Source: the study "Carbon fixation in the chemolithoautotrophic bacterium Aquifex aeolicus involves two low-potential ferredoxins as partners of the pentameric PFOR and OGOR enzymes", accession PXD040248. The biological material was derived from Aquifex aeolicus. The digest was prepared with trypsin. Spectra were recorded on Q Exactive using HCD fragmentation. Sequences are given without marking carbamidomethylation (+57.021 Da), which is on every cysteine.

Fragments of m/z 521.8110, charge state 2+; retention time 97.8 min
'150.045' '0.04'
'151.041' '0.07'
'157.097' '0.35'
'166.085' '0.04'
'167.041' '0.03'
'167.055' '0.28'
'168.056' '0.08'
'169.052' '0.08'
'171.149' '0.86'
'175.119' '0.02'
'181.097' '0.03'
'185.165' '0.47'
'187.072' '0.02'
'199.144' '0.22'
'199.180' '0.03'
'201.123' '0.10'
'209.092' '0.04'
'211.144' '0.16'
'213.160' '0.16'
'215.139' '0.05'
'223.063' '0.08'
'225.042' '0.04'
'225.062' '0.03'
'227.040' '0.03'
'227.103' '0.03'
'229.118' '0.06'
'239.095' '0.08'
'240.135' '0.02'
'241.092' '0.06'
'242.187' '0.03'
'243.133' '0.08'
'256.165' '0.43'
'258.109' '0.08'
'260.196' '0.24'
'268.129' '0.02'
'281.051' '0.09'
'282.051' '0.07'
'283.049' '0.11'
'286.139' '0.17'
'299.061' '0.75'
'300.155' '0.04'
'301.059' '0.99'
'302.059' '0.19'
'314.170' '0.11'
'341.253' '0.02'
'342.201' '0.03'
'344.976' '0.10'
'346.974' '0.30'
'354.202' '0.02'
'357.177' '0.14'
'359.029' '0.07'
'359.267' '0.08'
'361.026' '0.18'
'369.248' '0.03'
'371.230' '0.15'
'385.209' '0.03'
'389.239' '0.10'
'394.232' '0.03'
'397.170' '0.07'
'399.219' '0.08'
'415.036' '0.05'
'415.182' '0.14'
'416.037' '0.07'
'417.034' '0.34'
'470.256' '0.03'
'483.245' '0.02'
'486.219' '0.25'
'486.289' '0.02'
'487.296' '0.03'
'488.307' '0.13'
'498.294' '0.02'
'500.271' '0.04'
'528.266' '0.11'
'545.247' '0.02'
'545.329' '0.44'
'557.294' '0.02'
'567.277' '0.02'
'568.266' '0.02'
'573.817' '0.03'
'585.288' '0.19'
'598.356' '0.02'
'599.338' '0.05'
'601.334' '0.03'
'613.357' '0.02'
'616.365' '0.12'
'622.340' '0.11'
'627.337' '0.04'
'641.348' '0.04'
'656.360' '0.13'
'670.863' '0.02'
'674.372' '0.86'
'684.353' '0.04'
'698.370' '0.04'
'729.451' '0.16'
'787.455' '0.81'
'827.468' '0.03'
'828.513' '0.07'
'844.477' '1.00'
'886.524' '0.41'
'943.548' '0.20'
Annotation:
b2: 157.097
y2-H2O: 242.187
b3: 256.165
y2: 260.196
int. EGV-H2O: 268.129
int. EGV: 286.139
int. IEG: 300.155
a4: 341.253
int. VIE: 342.201
b4: 369.248
y3-H2O: 371.230
y3: 389.239
y7 2+: 394.232
int. EGVE: 415.182
y4: 488.307
b5: 498.294
y5: 545.329
y6-H2O: 656.360
y6: 674.372
y7: 787.455
y8: 886.524
Best hit: GVVIEGVEIK
Reliability: near certain
Alternative assignments: none
Precursor error: +0.4 ppm | Intensity explained: 31% | Bond coverage: 7 of 9 | Protein match: Phenylalanine--tRNA ligase beta subunit (pheT, O67620) | Position in protein: 214-223 | Observed mass: 1041.607 Da | Order not shown by the fragments: G1-V2, I9-K10